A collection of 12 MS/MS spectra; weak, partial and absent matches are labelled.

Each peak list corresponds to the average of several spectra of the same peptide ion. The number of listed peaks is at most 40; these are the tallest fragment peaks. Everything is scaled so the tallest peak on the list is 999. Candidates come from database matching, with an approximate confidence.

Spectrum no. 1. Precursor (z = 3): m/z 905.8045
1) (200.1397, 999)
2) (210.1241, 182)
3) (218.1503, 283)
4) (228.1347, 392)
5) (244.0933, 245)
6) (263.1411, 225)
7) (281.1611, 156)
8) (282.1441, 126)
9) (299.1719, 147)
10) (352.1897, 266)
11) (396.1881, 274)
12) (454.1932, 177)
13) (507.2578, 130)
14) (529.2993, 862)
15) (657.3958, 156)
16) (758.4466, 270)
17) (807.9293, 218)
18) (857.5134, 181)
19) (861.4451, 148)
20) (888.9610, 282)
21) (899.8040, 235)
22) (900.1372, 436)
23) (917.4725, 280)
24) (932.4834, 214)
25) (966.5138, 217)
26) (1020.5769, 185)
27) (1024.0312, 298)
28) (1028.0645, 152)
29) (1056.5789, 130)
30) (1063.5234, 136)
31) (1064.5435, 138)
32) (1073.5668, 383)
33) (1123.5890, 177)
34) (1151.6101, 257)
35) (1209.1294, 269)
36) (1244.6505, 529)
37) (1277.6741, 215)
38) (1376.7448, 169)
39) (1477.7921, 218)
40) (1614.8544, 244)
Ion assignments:
* 218.15 = y2
* 529.30 = y5
* 657.40 = y6
* 758.45 = y7
* 857.51 = y8
* 1020.58 = y9
* 1277.67 = y11
* 1376.74 = y12
* 1477.79 = y13
* 1614.85 = y14
* 807.93 = y14++
* 1123.59 = y20++
* 1209.13 = y22++
* 1244.65 = y23++
* 228.13 = b2
* 299.17 = b3
* 210.12 = b2-H2O
* 281.16 = b3-H2O
* 282.14 = b3-NH3
* 396.19 = b4-NH3
* 200.14 = a2
* 899.80 = p-H2O+++
* 900.14 = p-NH3+++
* 263.14 = internal YV
Peptide call: QVANGVVDAF(deam)VHTVEQYVTKPVDAK
Est. probability: 0.99

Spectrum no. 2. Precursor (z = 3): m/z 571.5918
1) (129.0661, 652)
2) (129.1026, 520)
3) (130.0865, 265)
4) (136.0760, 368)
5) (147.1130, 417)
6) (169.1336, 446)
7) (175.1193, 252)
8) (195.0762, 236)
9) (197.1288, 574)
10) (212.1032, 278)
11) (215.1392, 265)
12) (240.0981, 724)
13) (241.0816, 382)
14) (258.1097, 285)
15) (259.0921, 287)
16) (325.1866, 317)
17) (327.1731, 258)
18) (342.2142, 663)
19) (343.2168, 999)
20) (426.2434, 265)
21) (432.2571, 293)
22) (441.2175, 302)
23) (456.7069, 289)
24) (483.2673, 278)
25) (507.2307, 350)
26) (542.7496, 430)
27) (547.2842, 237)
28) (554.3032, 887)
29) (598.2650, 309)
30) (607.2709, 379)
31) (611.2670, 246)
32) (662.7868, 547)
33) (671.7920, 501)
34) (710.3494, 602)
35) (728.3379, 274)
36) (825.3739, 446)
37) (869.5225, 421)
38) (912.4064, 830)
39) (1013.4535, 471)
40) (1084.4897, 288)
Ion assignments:
* 147.11 = y1
* 432.26 = y3
* 547.28 = y4
* 710.35 = y5
* 825.37 = y6
* 912.41 = y7
* 456.71 = y7++
* 1013.45 = y8
* 507.23 = y8++
* 1084.49 = y9
* 542.75 = y9++
* 607.27 = y10++
* 671.79 = y11++
* 728.34 = y12++
* 258.11 = b2
* 129.10 = y1-H2O
* 130.09 = y1-NH3
* 598.27 = y10-H2O++
* 662.79 = y11-H2O++
* 240.10 = b2-H2O
* 241.08 = b2-NH3
* 611.27 = b5-H2O
* 259.09 = internal EE
* 136.08 = immonium Y
Peptide call: QQ(deam)IEEATSDYDREK
Est. probability: 0.75
Other possibilities: Q(deam)QIEEATSDYDREK (0.25)
Positional isomers that this scan does not fully resolve.

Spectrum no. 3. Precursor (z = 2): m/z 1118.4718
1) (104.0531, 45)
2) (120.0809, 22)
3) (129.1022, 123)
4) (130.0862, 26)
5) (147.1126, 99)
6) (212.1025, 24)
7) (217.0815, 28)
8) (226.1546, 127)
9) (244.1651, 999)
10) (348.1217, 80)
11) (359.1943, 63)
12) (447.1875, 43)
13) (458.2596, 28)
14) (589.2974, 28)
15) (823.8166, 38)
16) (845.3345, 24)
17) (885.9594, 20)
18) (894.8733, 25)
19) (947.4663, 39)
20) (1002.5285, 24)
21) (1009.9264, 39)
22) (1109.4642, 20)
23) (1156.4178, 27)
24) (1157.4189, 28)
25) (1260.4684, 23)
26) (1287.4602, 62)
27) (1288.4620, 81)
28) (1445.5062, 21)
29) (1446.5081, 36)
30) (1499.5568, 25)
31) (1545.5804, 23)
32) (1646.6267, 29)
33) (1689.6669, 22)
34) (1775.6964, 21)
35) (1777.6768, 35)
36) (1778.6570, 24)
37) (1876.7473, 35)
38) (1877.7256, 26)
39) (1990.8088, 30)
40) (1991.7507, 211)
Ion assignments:
* 147.11 = y1
* 244.17 = y2
* 359.19 = y3
* 458.26 = y4
* 589.30 = y5
* 947.47 = y8
* 217.08 = b2
* 348.12 = b3
* 447.19 = b4
* 1778.66 = b16
* 1877.73 = b17
* 129.10 = y1-H2O
* 130.09 = y1-NH3
* 226.15 = y2-H2O
* 1109.46 = p-H2O++
* 212.10 = internal PN
* 104.05 = immonium M
* 120.08 = immonium F
Peptide call: TDMVVCHGDPCMPNFMVDPK
Est. probability: 0.90

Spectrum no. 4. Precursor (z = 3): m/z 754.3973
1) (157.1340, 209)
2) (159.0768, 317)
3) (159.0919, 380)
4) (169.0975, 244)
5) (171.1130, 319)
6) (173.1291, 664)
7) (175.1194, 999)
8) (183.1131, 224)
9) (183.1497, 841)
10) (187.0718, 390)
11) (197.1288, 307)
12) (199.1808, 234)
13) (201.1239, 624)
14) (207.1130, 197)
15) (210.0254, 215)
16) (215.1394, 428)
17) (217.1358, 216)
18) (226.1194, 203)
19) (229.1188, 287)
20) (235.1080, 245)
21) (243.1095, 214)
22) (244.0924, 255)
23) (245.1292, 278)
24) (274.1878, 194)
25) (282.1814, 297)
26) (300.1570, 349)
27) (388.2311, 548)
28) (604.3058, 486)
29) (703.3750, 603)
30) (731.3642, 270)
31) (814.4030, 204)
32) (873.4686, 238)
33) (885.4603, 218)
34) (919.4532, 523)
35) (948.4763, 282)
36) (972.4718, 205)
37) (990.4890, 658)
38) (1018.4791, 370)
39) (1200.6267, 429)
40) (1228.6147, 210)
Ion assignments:
* 175.12 = y1
* 388.23 = y3
* 604.31 = y5
* 703.38 = y6
* 919.45 = y8
* 990.49 = y9
* 1200.63 = y11
* 201.12 = b2
* 948.48 = b8
* 814.40 = y7-H2O
* 972.47 = y9-H2O
* 183.11 = b2-H2O
* 173.13 = a2
* 159.08 = internal AS
* 229.12 = internal EV
* 243.11 = internal NQ
* 282.18 = internal PIA
Peptide call: TVINQVTY(no)LPIASEVTDVNR
Est. probability: 0.90

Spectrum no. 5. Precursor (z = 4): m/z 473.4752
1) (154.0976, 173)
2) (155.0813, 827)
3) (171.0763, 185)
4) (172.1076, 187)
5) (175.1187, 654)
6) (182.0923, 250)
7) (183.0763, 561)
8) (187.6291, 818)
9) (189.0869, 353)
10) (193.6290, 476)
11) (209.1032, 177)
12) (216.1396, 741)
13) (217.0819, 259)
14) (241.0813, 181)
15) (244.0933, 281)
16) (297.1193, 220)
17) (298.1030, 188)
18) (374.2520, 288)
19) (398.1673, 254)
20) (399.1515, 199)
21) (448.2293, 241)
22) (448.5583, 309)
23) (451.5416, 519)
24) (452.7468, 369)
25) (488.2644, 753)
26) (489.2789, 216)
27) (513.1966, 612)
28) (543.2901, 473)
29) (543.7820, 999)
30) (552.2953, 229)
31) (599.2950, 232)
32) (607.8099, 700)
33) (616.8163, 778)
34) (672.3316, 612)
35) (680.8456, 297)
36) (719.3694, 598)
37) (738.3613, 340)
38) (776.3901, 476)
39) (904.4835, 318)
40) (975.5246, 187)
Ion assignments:
* 175.12 = y1
* 374.25 = y3
* 187.63 = y3++
* 489.28 = y4
* 719.37 = y6
* 738.36 = y12++
* 543.78 = y9-H2O++
* 672.33 = y11-H2O++
* 182.09 = b2-H2O
* 183.08 = b2-NH3
* 297.12 = b3-H2O
* 298.10 = b3-NH3
* 398.17 = b4-H2O
* 399.15 = b4-NH3
* 513.20 = b5-NH3
* 172.11 = a2
* 189.09 = internal DT-CO
* 217.08 = internal DT
Peptide call: QADTNQEQAK(cm)TEDAKR
Est. probability: 0.90

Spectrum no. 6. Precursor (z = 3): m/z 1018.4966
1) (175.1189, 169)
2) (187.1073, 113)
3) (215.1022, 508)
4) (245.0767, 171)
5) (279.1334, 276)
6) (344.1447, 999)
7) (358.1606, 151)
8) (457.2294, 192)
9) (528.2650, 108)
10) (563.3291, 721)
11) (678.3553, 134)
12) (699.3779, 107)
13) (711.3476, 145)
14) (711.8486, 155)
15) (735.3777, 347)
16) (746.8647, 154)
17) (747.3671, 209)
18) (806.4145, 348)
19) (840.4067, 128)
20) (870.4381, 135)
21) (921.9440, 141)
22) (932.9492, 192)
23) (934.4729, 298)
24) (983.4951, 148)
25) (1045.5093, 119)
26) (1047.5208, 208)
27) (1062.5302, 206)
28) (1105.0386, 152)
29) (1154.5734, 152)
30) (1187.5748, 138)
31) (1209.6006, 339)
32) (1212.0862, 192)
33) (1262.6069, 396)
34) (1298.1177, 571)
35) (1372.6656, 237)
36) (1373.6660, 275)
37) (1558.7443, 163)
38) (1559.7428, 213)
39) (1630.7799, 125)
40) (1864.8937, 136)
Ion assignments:
* 175.12 = y1
* 563.33 = y5
* 215.10 = b2
* 344.14 = b3
* 457.23 = b4
* 528.27 = b5
* 1187.57 = b11
* 711.35 = b13++
* 746.86 = b14++
* 187.11 = a2
* 358.16 = internal DEI
* 711.85 = b13++ 13C
* 747.37 = b14++ 13C
Peptide call: VDEIATDVDKTPHAW(kyn)YFQQAGNGIFAR
Est. probability: 0.90

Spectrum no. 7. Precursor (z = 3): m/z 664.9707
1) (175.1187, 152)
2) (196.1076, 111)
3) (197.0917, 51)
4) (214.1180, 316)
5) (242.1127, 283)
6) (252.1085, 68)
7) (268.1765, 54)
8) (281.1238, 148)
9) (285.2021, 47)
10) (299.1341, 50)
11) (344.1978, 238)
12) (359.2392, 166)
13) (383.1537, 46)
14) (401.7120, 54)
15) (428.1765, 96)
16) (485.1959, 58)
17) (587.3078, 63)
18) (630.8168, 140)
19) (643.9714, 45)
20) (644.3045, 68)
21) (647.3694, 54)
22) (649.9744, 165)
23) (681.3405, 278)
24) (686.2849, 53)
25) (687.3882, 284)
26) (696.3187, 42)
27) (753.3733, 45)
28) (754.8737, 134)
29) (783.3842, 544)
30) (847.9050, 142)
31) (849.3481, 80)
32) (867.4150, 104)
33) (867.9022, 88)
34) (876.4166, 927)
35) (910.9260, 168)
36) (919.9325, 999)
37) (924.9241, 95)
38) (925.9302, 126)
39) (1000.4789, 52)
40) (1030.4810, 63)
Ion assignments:
* 753.37 = y6
* 867.42 = y7
* 1030.48 = y8
* 252.11 = b2
Peptide call: NHF(deam)ASEYIYNAYKDEK
Est. probability: 0.90

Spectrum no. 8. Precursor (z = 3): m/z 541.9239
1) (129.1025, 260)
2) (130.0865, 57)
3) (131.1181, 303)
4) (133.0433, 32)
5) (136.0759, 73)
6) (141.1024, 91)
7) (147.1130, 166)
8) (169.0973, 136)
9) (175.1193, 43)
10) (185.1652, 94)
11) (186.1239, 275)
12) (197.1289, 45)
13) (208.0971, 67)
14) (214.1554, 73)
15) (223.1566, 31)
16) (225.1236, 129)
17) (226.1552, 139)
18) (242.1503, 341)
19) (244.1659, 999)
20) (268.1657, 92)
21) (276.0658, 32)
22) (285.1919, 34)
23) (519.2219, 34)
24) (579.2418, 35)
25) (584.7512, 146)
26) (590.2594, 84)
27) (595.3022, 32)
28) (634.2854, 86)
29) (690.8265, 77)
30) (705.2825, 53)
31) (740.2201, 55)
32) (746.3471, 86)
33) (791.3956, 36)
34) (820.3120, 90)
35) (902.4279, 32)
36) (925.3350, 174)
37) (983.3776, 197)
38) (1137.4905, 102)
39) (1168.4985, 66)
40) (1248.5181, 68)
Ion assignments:
* 147.11 = y1
* 244.17 = y2
* 242.15 = b2
* 690.83 = b11++
* 129.10 = y1-H2O
* 130.09 = y1-NH3
* 226.16 = y2-H2O
* 225.12 = b2-NH3
* 1248.52 = b10-NH3
* 214.16 = a2
* 136.08 = immonium Y
Peptide call: LQIVK(cm)YDDAC(cm)DPK
Est. probability: 0.90

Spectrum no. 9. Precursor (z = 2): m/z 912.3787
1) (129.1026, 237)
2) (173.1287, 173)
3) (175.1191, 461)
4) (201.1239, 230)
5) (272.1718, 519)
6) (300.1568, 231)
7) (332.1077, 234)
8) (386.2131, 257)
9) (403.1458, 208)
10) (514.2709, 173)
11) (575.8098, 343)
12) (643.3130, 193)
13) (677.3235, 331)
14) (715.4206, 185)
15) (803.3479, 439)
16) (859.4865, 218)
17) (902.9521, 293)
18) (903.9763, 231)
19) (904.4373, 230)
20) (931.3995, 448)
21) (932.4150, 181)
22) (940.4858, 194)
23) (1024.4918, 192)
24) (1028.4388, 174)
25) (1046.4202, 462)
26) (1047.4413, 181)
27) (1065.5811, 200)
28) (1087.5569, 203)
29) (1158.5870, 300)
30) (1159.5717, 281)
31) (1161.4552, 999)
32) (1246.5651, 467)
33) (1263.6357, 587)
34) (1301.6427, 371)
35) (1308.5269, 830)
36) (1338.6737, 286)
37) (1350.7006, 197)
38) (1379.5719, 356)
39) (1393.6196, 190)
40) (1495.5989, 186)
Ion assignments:
* 175.12 = y1
* 272.17 = y2
* 386.21 = y3
* 514.27 = y5
* 643.31 = y6
* 803.35 = y7
* 931.40 = y8
* 1046.42 = y9
* 1161.46 = y10
* 1308.53 = y11
* 1379.57 = y12
* 201.12 = b2
* 173.13 = a2
* 332.11 = internal SED
* 403.15 = internal SEDA
* 932.42 = y8 13C
Peptide call: LSEDAFDDQC(cam)T(fo)GANPR
Est. probability: 0.99

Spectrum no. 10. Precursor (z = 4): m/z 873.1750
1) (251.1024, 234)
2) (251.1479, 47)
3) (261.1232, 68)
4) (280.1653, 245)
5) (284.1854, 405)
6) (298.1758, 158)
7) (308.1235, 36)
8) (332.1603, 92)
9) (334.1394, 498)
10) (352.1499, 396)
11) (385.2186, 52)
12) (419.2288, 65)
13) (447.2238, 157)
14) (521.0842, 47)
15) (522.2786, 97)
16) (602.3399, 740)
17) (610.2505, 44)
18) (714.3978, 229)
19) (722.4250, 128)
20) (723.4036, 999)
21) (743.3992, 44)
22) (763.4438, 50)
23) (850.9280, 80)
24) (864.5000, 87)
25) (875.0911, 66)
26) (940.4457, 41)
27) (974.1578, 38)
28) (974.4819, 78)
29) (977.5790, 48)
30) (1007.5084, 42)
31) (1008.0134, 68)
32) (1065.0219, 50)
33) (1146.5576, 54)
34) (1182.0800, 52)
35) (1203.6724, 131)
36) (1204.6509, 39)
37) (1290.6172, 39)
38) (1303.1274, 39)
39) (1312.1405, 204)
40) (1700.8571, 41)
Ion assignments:
* 385.22 = y3
* 522.28 = y4
* 251.10 = b2
* 352.15 = b3
* 334.14 = b3-H2O
* 447.22 = b4-H2O
* 332.16 = internal PYA
* 610.25 = internal PYAYD
Peptide call: SYTLPS(cam)LPYAYDALEPHFDKQTMEIHHTK
Est. probability: 0.60
Other possibilities: something unlisted (0.40)

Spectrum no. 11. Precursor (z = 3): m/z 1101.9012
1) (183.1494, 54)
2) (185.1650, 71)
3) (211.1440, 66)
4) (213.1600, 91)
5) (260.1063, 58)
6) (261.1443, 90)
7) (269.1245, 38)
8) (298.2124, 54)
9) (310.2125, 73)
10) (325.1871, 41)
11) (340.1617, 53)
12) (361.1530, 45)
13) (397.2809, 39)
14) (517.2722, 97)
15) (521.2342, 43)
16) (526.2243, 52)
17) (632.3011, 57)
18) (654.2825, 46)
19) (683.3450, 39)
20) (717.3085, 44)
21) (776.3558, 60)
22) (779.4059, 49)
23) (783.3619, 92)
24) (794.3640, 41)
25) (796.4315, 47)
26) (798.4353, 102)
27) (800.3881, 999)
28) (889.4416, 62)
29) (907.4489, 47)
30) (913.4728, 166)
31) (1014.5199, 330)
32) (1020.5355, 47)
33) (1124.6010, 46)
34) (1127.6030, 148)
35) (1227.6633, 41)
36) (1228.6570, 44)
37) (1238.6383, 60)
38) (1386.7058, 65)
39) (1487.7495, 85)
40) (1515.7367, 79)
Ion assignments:
* 517.27 = y4
* 632.30 = y5
* 800.39 = y7
* 913.47 = y8
* 1014.52 = y9
* 1127.60 = y10
* 521.23 = b5
* 794.36 = b8
* 907.45 = b9
* 1020.54 = b10
* 783.36 = y7-NH3
* 1238.64 = y11-NH3
* 269.12 = b3-H2O
* 340.16 = b4-H2O
* 776.36 = b8-H2O
* 889.44 = b9-H2O
* 1386.71 = b14-H2O
* 1515.74 = b15-NH3
* 183.15 = internal LP-CO
* 185.17 = internal VI-CO
* 211.14 = internal LP
* 213.16 = internal VI
* 526.22 = internal PADNQ
* 654.28 = internal PADNQQ
Peptide call: GQTAYSSVILNVGNQLLT(ac)M(ox)QITLPADNQQK
Est. probability: 0.90

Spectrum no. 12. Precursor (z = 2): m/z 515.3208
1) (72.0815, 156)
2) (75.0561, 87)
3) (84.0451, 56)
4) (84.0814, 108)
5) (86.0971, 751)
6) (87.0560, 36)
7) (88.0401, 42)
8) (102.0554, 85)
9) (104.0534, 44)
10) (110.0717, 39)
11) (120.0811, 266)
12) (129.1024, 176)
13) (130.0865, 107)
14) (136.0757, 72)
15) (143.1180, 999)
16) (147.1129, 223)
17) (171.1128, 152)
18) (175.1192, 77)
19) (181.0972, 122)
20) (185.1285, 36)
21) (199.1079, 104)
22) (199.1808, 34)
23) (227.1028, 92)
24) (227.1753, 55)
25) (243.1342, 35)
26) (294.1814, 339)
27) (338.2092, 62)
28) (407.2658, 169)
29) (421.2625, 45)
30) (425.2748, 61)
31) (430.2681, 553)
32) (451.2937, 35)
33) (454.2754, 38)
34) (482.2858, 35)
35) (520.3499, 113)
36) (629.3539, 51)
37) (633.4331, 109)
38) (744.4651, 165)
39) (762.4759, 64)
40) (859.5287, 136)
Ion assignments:
* 147.11 = y1
* 294.18 = y2
* 407.27 = y3
* 520.35 = y4
* 633.43 = y5
* 762.48 = y6
* 859.53 = y7
* 430.27 = y7++
* 171.11 = b2
* 129.10 = y1-H2O
* 130.09 = y1-NH3
* 744.47 = y6-H2O
* 421.26 = y7-H2O++
* 143.12 = a2
* 199.11 = internal PT(fo)-CO
* 199.18 = internal LL-CO
* 227.10 = internal PT(fo)
* 227.18 = internal LL
* 243.13 = internal T(fo)L
* 84.08 = immonium K-NH3
* 86.10 = immonium L/I
* 120.08 = immonium F
Peptide call: GIPT(fo)LLLFK
Est. probability: 0.99

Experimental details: The biological material was derived from Escherichia coli. The experiment used HCD for fragmentation.